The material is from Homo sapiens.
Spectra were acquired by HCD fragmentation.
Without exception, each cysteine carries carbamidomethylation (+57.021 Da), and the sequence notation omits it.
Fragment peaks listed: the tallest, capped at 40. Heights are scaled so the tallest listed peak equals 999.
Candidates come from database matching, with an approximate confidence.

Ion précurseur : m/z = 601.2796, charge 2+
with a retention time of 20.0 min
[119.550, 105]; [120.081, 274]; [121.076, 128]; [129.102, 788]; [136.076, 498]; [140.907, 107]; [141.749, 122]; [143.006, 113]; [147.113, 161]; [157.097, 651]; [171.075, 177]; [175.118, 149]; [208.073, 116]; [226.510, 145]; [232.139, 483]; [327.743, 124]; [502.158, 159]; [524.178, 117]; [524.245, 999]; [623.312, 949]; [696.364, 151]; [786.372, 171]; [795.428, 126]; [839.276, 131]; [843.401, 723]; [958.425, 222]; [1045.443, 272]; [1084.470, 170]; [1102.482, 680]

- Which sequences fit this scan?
  VGSDGYVYEGR
ID confidence: firm

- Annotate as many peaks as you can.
  129.102 (a2), 136.076 (Y immonium), 157.097 (b2), 175.118 (y1), 232.139 (y2), 524.245 (y4), 623.312 (y5), 786.372 (y6), 843.401 (y7), 958.425 (y8), 1045.443 (y9), 1084.470 (y10-H2O), 1102.482 (y10)

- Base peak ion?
  What appears at m/z 524.245 is y4, namely the last 4 residues (YEGR), charge 1+.

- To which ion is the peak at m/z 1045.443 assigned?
  mz=1045.443; ion=y9; description=the last 9 residues (SDGYVYEGR), charge 1+